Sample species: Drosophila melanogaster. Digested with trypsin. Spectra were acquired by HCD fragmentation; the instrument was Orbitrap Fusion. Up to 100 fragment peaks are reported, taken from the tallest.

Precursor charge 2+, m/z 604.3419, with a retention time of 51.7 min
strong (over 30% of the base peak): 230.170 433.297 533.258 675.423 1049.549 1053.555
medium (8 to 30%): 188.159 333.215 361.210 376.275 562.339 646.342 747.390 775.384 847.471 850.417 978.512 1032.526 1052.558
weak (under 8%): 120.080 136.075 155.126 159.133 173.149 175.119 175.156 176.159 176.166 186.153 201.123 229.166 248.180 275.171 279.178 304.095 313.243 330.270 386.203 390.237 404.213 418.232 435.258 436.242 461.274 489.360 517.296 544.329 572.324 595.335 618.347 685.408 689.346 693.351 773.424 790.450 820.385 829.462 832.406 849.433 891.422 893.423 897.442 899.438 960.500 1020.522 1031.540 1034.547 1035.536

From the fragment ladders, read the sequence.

A precursor at m/z 604.3419 with charge 2+ means a neutral mass of 1206.669 Da.

y series (read from the C-terminus; start 19.018, water plus a proton):
y1 376.275: +357.257 = K(+229.16)
y2 433.297: +57.022 = G
y3 562.339: +129.042 = E
y4 675.423: +113.084 = L/I
y5 790.450: +115.027 = D
y6 847.471: +57.021 = G
Intact peptide (MH+) less the final y ion: 360.21 = M with the terminal +229.16

b series, N-terminal residue first, counted from a proton (1.007):
b1 361.210: +360.203 = M with the terminal +229.16
b2 418.232: +57.022 = G
b3 533.258: +115.026 = D
b4 646.342: +113.084 = L/I
b5 775.384: +129.042 = E
b6 832.406: +57.022 = G
From the final b ion to the whole peptide (MH+ minus water): 357.26 = K(+229.16)

[+229.1629]-MGDLEGK[+229.1629], calculated mass 1206.668 Da, is the peptide that was matched. The mass differences alone cannot distinguish L from I.

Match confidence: 99%
Peaks accounted for: intact tag (230.170), a1+ (333.215), b1+ (361.210), y1+ (376.275), a2+ (390.237), b2+ (418.232), y2+ (433.297), b3+ (533.258), y3-H2O+ (544.329), y3+ (562.339), parent-H2O++ (595.335), a4+ (618.347), b4+ (646.342), y4+ (675.423), a5+ (747.390), y5-NH3+ (773.424), b5+ (775.384), y5+ (790.450), y6-H2O+ (829.462), b6+ (832.406), y6+ (847.471)